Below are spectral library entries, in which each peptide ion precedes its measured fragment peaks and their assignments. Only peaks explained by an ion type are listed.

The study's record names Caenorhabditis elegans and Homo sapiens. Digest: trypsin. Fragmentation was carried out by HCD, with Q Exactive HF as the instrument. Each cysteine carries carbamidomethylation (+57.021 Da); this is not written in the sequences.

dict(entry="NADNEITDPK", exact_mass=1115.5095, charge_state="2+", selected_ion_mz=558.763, peak_list=[(931.436,0.078,"y8"),(573.330,0.065,"y5"),(460.239,0.090,"y4"),(359.119,0.081,"DNE internal"),(244.166,1.000,"y2"),(244.094,0.094,"NE internal"),(243.134,0.077,"EI internal"),(226.155,0.121,"y2-H2O"),(216.098,0.094,"NE-CO internal"),(215.139,0.110,"IT internal"),(197.129,0.063,"IT-H2O internal"),(187.072,0.070,"AD internal"),(186.088,0.193,"b2"),(158.093,0.399,"a2"),(147.113,0.505,"y1"),(130.086,0.192,"y1-NH3"),(129.102,0.489,"y1-H2O"),(102.056,0.133,"imm(E)"),(88.040,0.312,"imm(D)"),(87.056,0.116,"a1"),(86.097,0.496,"imm(L/I)"),(84.081,0.253,"imm(K-NH3)"),(84.045,0.076,"imm(E-H2O)")])
Conf.: 0.99

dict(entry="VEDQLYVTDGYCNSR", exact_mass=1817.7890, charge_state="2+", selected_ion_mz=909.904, peak_list=[(1347.604,0.292,"y11"),(1234.518,1.000,"y10"),(1071.455,0.767,"y9"),(972.385,0.869,"y8"),(871.342,0.184,"y7"),(756.310,0.850,"y6"),(585.285,0.172,"b5"),(486.221,0.153,"EDQL internal"),(472.204,0.170,"b4"),(357.176,0.240,"DQL internal"),(344.147,0.203,"b3"),(244.093,0.409,"DQ internal"),(229.118,0.341,"b2"),(201.124,0.258,"a2"),(175.119,0.259,"y1"),(136.076,0.186,"imm(Y)")])
Conf.: 0.99

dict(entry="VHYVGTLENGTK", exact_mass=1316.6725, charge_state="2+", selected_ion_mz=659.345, peak_list=[(1081.553,0.254,"y10"),(918.493,0.147,"y9"),(819.421,0.175,"y8"),(609.811,0.139,"y11++"),(419.226,0.134,"y4"),(400.198,0.355,"b3"),(237.135,0.914,"b2"),(209.140,0.197,"a2"),(147.113,0.515,"y1"),(136.076,0.252,"imm(Y)"),(130.087,0.262,"y1-NH3"),(129.103,0.491,"y1-H2O"),(110.072,1.000,"imm(H)")])
Conf.: 0.98

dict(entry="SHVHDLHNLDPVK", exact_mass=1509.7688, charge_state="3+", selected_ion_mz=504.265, peak_list=[(584.780,0.429,"b10++"),(576.258,0.237,"b5"),(480.219,0.191,"DLHN internal"),(470.723,0.249,"b8++"),(413.701,0.108,"b7++"),(352.161,0.109,"VHD internal"),(343.235,0.605,"y3"),(324.167,0.296,"b3"),(253.093,0.129,"HD internal"),(246.181,0.138,"y2"),(237.134,0.127,"HV internal"),(229.118,0.479,"DL internal"),(225.098,1.000,"b2"),(201.123,0.392,"DL-CO internal"),(197.128,0.215,"PV internal"),(197.104,0.111,"a2"),(169.134,0.358,"PV-CO internal"),(147.113,0.956,"y1"),(130.087,0.667,"y1-NH3"),(129.103,0.696,"y1-H2O"),(110.072,0.638,"imm(H)")])
Conf.: 0.99

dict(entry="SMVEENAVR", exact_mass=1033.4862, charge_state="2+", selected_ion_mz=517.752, peak_list=[(816.420,0.596,"y7"),(717.351,0.634,"y6"),(588.308,0.364,"y5"),(219.080,0.665,"b2"),(191.085,1.000,"a2"),(175.119,0.524,"y1"),(104.053,0.424,"imm(M)"),(102.055,0.192,"imm(E)"),(87.056,0.193,"imm(N)"),(72.082,0.833,"imm(V)")])
Conf.: 0.98